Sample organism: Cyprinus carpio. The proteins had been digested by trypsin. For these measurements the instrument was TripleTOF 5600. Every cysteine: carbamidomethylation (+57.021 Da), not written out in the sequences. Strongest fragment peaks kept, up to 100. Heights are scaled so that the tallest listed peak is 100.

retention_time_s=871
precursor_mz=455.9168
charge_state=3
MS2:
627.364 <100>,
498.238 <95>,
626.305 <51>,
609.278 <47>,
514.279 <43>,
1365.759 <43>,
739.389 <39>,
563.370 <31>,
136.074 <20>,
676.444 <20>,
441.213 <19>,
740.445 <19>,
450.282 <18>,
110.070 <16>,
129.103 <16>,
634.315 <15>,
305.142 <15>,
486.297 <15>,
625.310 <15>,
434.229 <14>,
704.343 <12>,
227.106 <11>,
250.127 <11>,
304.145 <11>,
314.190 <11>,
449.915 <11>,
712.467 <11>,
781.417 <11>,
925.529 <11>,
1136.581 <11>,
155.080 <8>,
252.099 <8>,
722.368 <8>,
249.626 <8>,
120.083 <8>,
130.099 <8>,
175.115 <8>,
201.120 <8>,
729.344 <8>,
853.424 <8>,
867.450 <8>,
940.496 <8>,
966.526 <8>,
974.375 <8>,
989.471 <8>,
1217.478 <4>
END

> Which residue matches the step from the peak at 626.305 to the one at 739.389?
That is a gap of 113.084, so it matches leucine or isoleucine (L/I) (residue mass 113.084).

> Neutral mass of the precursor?
1364.729 Da, found by subtracting 1.00728 from the m/z and multiplying the difference by 3.

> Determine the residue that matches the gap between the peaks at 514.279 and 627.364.
The step is 113.085; leucine or isoleucine (L/I) has residue mass 113.084 and matches it.

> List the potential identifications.
M(ox)RPILLQGHER
Estimated probability: 0.99
Other candidates: none in contention

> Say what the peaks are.
- y3, 441.213
- y4, 498.238
- y4²⁺, 249.626
- y5, 626.305
- y6, 739.389
- b2, 304.145
- b4, 514.279
- b5, 627.364
- b5²⁺, 314.190
- b6, 740.445
- b8, 925.529
- y5-NH3, 609.278
- y5-NH3²⁺, 305.142
- y6-NH3, 722.368
- b4-CH4SO, 450.282
- b5-CH4SO, 563.370
- parent-H2O³⁺, 449.915
- immonium H, 110.070